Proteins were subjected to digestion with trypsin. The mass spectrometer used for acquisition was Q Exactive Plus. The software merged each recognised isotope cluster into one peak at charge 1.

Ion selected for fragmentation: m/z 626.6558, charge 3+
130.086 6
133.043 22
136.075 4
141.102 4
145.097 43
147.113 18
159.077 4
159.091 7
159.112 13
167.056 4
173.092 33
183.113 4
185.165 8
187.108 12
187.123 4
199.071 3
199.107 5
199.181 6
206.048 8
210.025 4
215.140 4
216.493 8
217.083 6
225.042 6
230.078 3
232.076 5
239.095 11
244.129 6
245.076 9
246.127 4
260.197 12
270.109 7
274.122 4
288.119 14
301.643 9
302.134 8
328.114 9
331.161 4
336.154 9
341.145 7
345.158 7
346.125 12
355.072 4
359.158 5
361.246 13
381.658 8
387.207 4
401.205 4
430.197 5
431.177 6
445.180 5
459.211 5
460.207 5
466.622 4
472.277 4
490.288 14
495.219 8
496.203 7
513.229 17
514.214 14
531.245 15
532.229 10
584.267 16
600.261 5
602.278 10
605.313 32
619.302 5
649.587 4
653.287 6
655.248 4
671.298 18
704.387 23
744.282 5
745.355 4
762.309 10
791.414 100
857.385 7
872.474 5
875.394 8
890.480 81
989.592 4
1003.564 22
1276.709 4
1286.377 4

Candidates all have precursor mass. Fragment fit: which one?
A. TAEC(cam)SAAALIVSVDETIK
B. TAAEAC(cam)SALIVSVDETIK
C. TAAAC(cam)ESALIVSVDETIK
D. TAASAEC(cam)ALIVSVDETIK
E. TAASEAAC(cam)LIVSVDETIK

Result: E, TAASEAAC(cam)LIVSVDETIK. The counts of b and y ions that match are 13 for A, 13 for B, 13 for C, 15 for D and 17 for E.

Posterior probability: 99%
Fragment ions: 130.086 = y1-17 | 133.043 = immonium C(cam) | 145.097 = a2 | 147.113 = y1 | 159.077 = int. AS | 159.112 = int. VS-28 | 173.092 = b2 | 187.108 = int. VS | 199.071 = int. SE-18 | 215.140 = int. TI | 217.083 = int. SE | 232.076 = int. AC(cam) | 244.129 = b3 | 245.076 = int. DE | 246.127 = int. C(cam)L-28 | 260.197 = y2 | 270.109 = int. ASE-18 | 274.122 = int. C(cam)L | 288.119 = int. ASE | 302.134 = int. SVD | 328.114 = int. DET-18 | 331.161 = b4 | 345.158 = int. AC(cam)L | 346.125 = int. DET | 359.158 = int. AASE | 361.246 = y3 | 387.207 = y7-18^2 | 401.205 = int. VSVD | 431.177 = int. SVDE | 459.211 = int. DETI | 460.207 = b5 | 472.277 = y4-18 | 490.288 = y4 | 513.229 = b6-18 | 531.245 = b6 | 584.267 = b7-18 | 602.278 = b7 | 605.313 = y5 | 704.387 = y6 | 762.309 = b8 | 791.414 = y7 | 857.385 = b9-18 | 872.474 = y8-18 | 875.394 = b9 | 890.480 = y8 | 1003.564 = y9